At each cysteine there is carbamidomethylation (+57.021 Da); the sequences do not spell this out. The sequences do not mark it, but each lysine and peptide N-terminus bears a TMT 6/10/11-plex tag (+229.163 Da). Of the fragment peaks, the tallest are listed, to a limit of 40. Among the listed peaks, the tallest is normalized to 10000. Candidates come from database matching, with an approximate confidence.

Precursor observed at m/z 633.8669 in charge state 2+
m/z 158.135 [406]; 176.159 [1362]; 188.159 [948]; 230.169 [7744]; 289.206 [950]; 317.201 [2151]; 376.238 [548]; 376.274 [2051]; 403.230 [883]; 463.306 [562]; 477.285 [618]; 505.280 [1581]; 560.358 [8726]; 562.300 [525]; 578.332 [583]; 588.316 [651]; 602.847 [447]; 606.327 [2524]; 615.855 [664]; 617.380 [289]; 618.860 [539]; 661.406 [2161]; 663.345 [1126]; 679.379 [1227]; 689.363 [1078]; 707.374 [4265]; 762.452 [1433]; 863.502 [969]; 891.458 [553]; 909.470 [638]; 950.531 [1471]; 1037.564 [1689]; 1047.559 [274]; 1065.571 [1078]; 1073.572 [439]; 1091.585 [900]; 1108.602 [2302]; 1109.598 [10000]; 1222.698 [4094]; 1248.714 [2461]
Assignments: y1 = 376.274 | y2 = 463.306 | y3 = 560.358 | y4 = 661.406 | y5 = 762.452 | y6 = 863.502 | y7 = 950.531 | b1 = 317.201 | b3 = 505.280 | b4 = 606.327 | b5 = 707.374 | b7 = 891.458 | b4-18 = 588.316 | b5-18 = 689.363 | a1 = 289.206 | a2 = 376.238 | a3 = 477.285 | a4 = 578.332 | a5 = 679.379 | whole tag = 230.169
Proposed peptide: SSTTTPSK [very strong, 99%]
PTMs: only the fixed ones | Monoisotopic mass: 1265.7233 Da | Error: -3.2 ppm | Intensity explained: 57% | Bond coverage: 7 of 7 | From protein: FERM adjacent domain-containing protein (NEMVEDRAFT_v1g171267, A7SJJ2) | Species: Nematostella vectensis

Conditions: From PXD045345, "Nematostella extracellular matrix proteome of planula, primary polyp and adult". Sample origin: Nematostella vectensis. Experimental condition: material: decellularized mesoglea (extracellular matrix). Proteolysis was carried out with trypsin. For these measurements the instrument was Q Exactive.